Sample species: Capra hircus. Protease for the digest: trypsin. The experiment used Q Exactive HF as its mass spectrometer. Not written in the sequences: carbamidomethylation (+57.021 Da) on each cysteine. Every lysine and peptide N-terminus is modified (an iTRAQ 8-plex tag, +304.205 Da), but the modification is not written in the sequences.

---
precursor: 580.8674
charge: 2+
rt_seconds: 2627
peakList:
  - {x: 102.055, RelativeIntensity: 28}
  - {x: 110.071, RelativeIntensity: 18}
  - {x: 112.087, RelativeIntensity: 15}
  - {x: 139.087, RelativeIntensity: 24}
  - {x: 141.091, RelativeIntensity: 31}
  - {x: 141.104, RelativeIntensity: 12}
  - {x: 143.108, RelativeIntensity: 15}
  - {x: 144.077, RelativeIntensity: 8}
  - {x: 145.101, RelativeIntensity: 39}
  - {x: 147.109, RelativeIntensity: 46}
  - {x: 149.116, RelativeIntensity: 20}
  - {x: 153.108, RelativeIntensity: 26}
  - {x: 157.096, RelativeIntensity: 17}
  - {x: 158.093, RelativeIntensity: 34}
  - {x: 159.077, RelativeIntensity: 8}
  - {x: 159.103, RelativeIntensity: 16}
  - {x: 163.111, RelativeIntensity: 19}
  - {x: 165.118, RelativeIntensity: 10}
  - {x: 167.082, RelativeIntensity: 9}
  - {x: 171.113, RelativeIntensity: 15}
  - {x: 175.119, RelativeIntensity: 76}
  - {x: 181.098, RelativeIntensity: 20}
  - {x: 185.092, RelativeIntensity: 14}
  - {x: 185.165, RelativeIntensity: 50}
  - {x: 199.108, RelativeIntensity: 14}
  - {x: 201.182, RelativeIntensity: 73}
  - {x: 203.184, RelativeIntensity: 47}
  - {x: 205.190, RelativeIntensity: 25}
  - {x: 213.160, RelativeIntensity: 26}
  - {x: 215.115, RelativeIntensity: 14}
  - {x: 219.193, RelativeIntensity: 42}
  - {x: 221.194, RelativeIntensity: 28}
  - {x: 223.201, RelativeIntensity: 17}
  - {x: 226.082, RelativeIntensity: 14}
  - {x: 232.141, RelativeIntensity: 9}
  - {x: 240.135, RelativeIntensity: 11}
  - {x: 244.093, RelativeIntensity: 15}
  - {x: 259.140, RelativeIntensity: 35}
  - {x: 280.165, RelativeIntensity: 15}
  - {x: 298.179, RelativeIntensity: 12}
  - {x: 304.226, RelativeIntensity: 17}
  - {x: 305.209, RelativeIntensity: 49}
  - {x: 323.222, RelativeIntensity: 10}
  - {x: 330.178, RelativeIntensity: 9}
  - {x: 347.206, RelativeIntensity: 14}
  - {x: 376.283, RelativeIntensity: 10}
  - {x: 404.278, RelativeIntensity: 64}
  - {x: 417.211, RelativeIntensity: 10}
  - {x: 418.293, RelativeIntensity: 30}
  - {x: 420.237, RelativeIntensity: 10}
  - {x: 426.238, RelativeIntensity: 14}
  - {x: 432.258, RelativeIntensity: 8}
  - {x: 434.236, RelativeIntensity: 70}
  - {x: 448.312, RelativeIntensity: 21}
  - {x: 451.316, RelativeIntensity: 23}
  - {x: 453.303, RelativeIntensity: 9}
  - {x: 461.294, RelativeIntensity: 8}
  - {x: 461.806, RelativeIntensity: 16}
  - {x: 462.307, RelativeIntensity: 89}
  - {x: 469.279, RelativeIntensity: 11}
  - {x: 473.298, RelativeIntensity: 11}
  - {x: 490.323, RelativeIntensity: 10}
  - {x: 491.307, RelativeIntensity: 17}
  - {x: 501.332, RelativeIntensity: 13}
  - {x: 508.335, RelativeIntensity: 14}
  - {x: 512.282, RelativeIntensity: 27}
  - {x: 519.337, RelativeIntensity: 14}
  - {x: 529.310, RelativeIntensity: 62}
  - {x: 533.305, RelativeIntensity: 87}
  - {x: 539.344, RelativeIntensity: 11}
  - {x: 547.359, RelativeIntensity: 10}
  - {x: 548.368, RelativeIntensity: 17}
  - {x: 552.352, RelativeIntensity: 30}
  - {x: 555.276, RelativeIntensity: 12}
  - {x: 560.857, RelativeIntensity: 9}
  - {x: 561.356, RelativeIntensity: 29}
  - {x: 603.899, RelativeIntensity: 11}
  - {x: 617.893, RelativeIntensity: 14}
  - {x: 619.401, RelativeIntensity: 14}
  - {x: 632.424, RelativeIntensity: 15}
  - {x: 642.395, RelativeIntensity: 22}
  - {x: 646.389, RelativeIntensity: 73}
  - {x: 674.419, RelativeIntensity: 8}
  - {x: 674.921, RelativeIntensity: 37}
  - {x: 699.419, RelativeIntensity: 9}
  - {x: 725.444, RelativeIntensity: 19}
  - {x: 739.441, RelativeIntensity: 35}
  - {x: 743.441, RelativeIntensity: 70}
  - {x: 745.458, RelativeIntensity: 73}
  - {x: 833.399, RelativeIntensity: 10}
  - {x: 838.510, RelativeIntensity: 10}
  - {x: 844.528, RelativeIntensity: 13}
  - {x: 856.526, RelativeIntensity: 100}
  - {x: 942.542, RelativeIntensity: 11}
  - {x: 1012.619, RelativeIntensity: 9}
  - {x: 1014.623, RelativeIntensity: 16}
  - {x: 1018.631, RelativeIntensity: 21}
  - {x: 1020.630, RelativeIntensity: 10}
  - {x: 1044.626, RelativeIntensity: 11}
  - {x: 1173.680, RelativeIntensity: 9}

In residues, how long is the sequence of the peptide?
Its length is 8 residues.

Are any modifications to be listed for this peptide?
Modifications to report: none.

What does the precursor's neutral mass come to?
1159.720 Da, where the mass equals 2 times (m/z − 1.00728).

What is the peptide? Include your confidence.
ITLPSIGR
How sure: secure, 99%
Runners-up: none found

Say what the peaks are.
{"Imm-R-NH3": 112.09, "y1-NH3": 158.09, "y1": 175.12, "y2-NH3": 215.12, "y2": 232.14, "b1": 418.29, "y4": 432.26, "b2-H2O": 501.33, "y5-NH3": 512.28, "y5": 529.31, "b3": 632.42, "y6": 642.40, "y7": 743.44}

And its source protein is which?
SEC23-interacting protein (SEC23IP, A0A452ELU4), residues 524 to 531; number of other genes with the same peptide: 1.

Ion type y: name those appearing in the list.
y1, y2, y4, y5, y6 and y7.

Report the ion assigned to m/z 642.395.
m/z 642.395 is identified as y6, representing the last 6 residues (LPSIGR), charge 1+.

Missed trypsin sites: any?
Missed cleavages: none.